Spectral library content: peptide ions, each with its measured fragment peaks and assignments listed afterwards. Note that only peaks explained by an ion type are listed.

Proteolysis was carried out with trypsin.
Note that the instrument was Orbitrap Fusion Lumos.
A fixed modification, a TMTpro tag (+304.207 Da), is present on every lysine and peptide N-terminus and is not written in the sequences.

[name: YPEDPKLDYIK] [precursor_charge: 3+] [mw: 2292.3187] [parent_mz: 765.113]
# m/z  abundance  ion
305.214  18  intact tag
342.129  5  PED internal
440.282  24  a1+
451.319  26  y1+
468.277  84  b1+
530.360  3  PK internal
564.400  9  y2+
643.446  4  PKL internal
669.882  11  b6++
694.374  6  b3+
694.443  3  y6++
727.465  28  y3+
742.969  100  y7++
758.473  14  DPKL internal
783.936  21  b8++
800.483  6  y8++
809.399  73  b4+
842.492  15  y4+
865.467  7  b9++
871.482  3  PEDPK internal
913.530  36  y10++
921.531  4  PKLDY internal
922.007  5  b10++
955.575  13  y5+
1034.618  7  PKLDYI internal
1484.936  6  y7+
Est. probability: 99%